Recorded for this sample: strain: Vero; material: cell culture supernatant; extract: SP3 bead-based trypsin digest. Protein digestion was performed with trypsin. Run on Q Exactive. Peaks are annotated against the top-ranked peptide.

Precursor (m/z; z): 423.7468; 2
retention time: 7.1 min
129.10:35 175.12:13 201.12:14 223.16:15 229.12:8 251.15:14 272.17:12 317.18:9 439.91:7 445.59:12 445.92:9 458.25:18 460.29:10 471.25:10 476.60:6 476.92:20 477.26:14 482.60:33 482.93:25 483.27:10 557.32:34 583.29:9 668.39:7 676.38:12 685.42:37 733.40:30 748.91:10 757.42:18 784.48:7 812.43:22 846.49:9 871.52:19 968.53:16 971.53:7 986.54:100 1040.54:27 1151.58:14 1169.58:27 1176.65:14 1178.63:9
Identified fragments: 175.12 = y1 +R, 460.29 = y4 +ITA, 676.38 = y6 +CI, 733.40 = y7 +G, 846.49 = precursor
Proposed peptide: IGCIITAR
Assignment confidence: 90%
Alternatives: none
Modified residues: none | Chemical formula: C36H67N11O10S | Error: -0.3 ppm | Intensity explained: 10% | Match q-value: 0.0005 | Source protein: Aminoacyl tRNA synthetase complex interacting multifunctional protein 1 (AIMP1, A0A0D9QVF5) | Protein positions: 258-265 | Residues whose order the peaks leave open: C3-I4, I5-A7
Likely interfering peptide: HTLNQIDSVKVWPR, charge 4, m/z 423.99; its peaks: 272.17 = y2, 458.25 = y3, 557.32 = y4, 685.42 = y5, 784.48 = y6, 871.52 = y7, 986.54 = y8